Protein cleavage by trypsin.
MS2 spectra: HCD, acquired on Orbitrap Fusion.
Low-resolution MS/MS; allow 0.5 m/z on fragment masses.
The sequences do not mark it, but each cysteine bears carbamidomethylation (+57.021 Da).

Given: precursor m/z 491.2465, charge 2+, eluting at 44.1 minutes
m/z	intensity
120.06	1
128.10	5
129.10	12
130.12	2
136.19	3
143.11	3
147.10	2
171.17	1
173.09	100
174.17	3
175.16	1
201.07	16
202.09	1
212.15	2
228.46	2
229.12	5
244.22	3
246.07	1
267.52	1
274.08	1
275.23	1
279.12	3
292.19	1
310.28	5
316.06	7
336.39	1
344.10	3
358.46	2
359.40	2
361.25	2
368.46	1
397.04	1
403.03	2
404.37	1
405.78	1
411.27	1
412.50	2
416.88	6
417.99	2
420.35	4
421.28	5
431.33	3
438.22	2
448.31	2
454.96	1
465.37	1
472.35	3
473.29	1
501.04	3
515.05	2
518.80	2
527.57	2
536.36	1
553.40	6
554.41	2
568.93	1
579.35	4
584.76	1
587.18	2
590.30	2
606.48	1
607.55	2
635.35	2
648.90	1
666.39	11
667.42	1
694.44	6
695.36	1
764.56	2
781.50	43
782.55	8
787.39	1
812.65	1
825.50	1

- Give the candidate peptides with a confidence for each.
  {"SIDLDQYK": "99%"}

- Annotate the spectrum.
  m/z 173.09: a(2)
m/z 781.50: y(6)
m/z 201.07: b(2)
m/z 129.10: y(1)-18
m/z 666.39: y(5)
m/z 782.55: y(6) 13C
m/z 316.06: b(3)
m/z 553.40: y(4)
m/z 310.28: y(2)
m/z 421.28: y(3)-17
m/z 420.35: y(3)-18
m/z 136.19: Imm-Y
m/z 438.22: y(3)
m/z 147.10: y(1)
m/z 554.41: y(4) 13C
m/z 667.42: y(5) 13C

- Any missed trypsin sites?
  The peptide contains none.